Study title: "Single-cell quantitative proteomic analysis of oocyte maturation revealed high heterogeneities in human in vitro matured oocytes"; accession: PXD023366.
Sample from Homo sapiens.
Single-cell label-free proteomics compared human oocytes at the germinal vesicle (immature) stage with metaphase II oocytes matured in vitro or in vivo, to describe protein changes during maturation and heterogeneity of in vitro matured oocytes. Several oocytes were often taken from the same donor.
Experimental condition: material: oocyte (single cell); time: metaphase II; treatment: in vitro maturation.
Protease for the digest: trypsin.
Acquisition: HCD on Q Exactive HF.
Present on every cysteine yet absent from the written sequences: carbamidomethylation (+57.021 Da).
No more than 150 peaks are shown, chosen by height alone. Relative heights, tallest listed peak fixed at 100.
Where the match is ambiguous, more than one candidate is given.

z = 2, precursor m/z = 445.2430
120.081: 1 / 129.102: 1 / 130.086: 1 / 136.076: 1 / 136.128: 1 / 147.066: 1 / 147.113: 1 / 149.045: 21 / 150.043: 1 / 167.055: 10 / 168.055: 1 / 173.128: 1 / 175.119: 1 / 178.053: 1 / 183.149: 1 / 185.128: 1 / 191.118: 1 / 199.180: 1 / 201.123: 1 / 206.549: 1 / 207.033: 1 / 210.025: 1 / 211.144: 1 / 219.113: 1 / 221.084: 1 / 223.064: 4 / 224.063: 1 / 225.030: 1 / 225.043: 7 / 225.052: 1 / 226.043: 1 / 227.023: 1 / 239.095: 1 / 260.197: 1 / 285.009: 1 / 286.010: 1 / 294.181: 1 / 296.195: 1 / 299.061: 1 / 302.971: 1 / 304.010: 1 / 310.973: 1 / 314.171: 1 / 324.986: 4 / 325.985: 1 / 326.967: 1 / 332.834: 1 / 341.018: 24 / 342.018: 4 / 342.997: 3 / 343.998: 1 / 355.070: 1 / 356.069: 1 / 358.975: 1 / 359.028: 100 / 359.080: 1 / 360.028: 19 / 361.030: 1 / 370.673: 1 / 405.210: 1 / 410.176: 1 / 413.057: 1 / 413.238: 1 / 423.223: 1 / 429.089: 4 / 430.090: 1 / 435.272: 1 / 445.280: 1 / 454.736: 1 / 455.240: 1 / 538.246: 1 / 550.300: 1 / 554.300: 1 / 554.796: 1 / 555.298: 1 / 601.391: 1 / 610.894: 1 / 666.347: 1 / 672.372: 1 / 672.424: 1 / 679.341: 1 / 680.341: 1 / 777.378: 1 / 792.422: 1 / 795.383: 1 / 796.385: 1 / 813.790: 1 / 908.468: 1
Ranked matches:
1) PIEDLFR (30%)
Peak assignments:
ion	m/z
y1+	175.119
y3+	435.272
y4+	550.300
y5+	679.341
y6+	792.422
b2+	211.144
a2+	183.149
F immonium	120.081
y5+ isotope	680.341